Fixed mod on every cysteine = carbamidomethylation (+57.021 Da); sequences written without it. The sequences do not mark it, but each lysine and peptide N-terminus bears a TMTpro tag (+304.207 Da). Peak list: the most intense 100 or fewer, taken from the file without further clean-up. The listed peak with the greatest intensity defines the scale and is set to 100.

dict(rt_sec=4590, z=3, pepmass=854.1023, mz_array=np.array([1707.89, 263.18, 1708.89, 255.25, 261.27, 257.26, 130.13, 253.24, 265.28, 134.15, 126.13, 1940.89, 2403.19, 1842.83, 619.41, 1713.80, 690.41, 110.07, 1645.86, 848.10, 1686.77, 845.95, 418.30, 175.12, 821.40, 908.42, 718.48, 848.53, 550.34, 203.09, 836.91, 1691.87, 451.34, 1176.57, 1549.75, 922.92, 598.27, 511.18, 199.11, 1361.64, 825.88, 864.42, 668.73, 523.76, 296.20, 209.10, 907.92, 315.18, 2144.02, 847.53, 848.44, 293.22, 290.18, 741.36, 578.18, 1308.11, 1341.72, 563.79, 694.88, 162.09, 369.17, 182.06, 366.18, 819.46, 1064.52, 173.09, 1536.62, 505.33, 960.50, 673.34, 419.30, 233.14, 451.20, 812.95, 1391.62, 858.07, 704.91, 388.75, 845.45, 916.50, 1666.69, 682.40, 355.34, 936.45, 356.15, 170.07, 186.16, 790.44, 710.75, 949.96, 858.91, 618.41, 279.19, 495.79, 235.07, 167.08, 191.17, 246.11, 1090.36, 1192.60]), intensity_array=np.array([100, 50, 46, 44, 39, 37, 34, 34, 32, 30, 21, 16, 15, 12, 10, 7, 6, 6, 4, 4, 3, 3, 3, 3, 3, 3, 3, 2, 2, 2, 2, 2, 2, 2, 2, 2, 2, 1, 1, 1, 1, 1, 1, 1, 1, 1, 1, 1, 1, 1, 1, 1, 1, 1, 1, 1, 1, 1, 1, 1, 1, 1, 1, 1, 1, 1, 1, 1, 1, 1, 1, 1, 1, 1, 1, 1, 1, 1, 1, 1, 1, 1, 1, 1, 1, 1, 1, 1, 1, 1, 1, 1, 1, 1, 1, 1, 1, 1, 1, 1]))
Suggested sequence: LSGQPEEGETEDHEVPAK
Certainty: fairly high, 90%
Modified residues: only the fixed ones; Elemental formula: C97[13C]14H176N24[15N]4O40; Precursor mass error: -3.9 ppm; From protein: Cell growth-regulating nucleolar protein (Lyar, G3GWE6); Position in protein: 292-309; Neutral mass: 2559.285 Da
Fragment assignments:
y3 619.41
y4 718.48
y5 847.53
b1 418.30
b2 505.33
b4 690.41
b6 916.50
b13 1713.80
b14 1842.83
parent-H2O(3+) 848.10
immonium H 110.07
tag reporter 126.13
tag reporter 130.13
tag reporter 134.15
b1 iso1 419.30
parent-H2O(3+) iso1 848.44

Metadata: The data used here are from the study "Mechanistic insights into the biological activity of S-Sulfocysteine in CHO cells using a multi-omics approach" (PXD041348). Sample organism: Cricetulus griseus. The sample: run type: fraction series; strain: CHO-K1 GS; material: cells; extract: tryptic peptides, high pH reversed-phase fraction; fraction: fraction 1. Proteins were cut into peptides with trypsin. The mass spectrometer was timsTOF Pro.